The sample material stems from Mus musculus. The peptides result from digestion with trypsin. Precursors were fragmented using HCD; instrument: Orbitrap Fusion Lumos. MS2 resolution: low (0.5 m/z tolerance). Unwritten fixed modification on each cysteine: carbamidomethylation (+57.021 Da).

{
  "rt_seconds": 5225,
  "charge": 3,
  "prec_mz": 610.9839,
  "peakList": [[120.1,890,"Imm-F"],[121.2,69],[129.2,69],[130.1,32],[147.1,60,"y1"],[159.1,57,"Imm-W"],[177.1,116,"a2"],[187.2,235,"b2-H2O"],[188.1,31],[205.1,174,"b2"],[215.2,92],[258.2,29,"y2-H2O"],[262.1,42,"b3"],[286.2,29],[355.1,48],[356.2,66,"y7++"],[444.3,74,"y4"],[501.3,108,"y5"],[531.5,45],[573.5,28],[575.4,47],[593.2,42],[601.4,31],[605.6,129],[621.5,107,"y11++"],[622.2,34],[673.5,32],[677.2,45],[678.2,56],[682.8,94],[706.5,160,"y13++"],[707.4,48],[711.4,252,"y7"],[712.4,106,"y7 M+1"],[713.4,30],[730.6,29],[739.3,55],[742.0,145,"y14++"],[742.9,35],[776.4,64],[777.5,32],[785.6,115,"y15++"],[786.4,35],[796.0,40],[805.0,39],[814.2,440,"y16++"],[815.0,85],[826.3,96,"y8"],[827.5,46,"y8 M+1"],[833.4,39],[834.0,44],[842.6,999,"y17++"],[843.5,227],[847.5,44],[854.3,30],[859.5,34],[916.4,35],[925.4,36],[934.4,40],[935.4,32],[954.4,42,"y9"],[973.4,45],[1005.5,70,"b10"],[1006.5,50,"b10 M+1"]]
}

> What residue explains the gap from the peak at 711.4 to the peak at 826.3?
The residue matching the gap of 114.9 is aspartate (D), residue mass 115.0.

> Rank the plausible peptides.
FGGSAGLWTKDPLGPAEK (near certain, 99%)

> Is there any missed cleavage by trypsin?
missed=1; after K10.

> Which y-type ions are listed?
y1, y4, y5, y7, y8, y9, y11, y13, y14, y15, y16 and y17.